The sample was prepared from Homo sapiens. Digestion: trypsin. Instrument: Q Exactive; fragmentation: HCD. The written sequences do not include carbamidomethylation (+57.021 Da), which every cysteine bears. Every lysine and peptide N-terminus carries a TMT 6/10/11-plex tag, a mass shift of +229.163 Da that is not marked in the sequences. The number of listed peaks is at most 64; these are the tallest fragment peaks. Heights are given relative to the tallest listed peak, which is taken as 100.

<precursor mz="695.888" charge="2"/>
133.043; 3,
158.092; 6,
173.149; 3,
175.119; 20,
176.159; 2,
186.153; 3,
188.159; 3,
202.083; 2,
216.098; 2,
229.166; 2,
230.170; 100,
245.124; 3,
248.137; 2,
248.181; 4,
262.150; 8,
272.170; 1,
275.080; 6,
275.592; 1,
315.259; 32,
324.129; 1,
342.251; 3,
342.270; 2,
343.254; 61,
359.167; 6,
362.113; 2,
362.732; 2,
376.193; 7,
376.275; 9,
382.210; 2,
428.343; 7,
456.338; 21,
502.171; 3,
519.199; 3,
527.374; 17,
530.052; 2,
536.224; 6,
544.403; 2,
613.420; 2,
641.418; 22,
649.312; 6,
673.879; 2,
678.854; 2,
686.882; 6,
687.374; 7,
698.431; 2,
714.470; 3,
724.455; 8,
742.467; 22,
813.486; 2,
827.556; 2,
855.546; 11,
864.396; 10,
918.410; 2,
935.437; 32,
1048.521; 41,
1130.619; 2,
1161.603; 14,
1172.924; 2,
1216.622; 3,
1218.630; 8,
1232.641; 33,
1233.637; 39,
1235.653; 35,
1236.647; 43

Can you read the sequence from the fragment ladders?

At charge 2+, a precursor m/z of 695.888 gives a neutral mass of 1389.761 Da.

Reading the y ions from the C-terminus, with water plus a proton (19.018) as the start:
y1 175.119: +156.101 = R
y2 262.150: +87.031 = S
y3 376.193: +114.043 = N
y4 536.224: +160.031 = C(+57.02)
y5 649.312: +113.088 = L/I
y7 864.396: +215.084 = maybe N + T, or Q + S; order not shown
y8 935.437: +71.041 = A
y9 1048.521: +113.084 = L/I
Whole peptide (MH+) minus the last y ion: 342.25 = L/I with the terminal +229.16

b ladder from the N-terminus, baseline proton = 1.007:
b1 343.254: +342.247 = L/I with the terminal +229.16
b2 456.338: +113.084 = L/I
b3 527.374: +71.036 = A
b4 641.418: +114.044 = N
b5 742.467: +101.049 = T
b6 855.546: +113.079 = L/I

It matches LIANTLCNSR, which is 1389.760 Da by calculation. These steps cannot tell L from I.

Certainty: 99%
Peak assignments:
m/z 175.119: y1
m/z 262.150: y2
m/z 376.193: y3
m/z 536.224: y4
m/z 649.312: y5
m/z 864.396: y7
m/z 935.437: y8
m/z 1048.521: y9
m/z 343.254: b1
m/z 456.338: b2
m/z 527.374: b3
m/z 641.418: b4
m/z 742.467: b5
m/z 855.546: b6
m/z 158.092: y1-NH3
m/z 245.124: y2-NH3
m/z 359.167: y3-NH3
m/z 519.199: y4-NH3
m/z 918.410: y8-NH3
m/z 724.455: b5-H2O
m/z 315.259: a1
m/z 428.343: a2
m/z 613.420: a4
m/z 714.470: a5
m/z 827.556: a6
m/z 686.882: precursor-H2O^2
m/z 687.374: precursor-NH3^2
m/z 202.083: NS internal
m/z 216.098: NT internal
m/z 275.080: CN internal
m/z 362.113: CNS internal
m/z 133.043: C(cam) immonium
m/z 230.170: cleaved tag